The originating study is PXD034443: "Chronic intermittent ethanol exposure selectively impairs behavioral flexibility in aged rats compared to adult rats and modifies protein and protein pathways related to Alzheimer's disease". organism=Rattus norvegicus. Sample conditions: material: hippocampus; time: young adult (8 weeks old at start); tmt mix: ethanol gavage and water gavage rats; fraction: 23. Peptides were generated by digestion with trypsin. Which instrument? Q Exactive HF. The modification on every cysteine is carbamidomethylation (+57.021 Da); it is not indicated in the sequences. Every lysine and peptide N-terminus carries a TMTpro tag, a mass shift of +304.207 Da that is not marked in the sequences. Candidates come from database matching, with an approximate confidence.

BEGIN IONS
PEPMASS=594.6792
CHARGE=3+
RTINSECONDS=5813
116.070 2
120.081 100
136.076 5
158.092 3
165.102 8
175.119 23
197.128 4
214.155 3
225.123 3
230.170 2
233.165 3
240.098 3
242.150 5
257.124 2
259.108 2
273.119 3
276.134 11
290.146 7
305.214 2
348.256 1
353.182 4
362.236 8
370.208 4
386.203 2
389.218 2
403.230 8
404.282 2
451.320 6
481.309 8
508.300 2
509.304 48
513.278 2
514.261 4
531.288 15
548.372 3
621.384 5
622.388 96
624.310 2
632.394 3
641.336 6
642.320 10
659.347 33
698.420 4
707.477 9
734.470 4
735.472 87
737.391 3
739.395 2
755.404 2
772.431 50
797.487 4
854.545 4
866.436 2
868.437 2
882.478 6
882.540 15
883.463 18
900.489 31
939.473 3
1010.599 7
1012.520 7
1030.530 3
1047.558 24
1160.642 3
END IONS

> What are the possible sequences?
GFLLFQLQQLDR [firm, 99%]

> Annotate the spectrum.
120.081 (Imm-F); 158.092 (y1-17); 175.119 (y1); 214.155 (internal QL-28); 242.150 (internal QL); 257.124 (internal QQ); 273.119 (y2-17); 276.134 (internal FQ); 290.146 (y2); 305.214 (whole tag); 362.236 (b1); 370.208 (internal QLQ); 386.203 (y3-17); 389.218 (internal LFQ); 403.230 (y3); 481.309 (a2); 509.304 (b2); 513.278 (y4-18); 514.261 (y4-17); 531.288 (y4); 622.388 (b3); 641.336 (y5-18); 642.320 (y5-17); 659.347 (y5); 707.477 (a4); 735.472 (b4); 755.404 (y6-17); 772.431 (y6); 854.545 (a5); 882.478 (y7-18); 882.540 (b5); 883.463 (y7-17); 900.489 (y7); 1010.599 (b6); 1030.530 (y8-17); 1047.558 (y8); 1160.642 (y9)

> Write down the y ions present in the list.
y1, y2, y3, y4, y5, y6, y7, y8 and y9.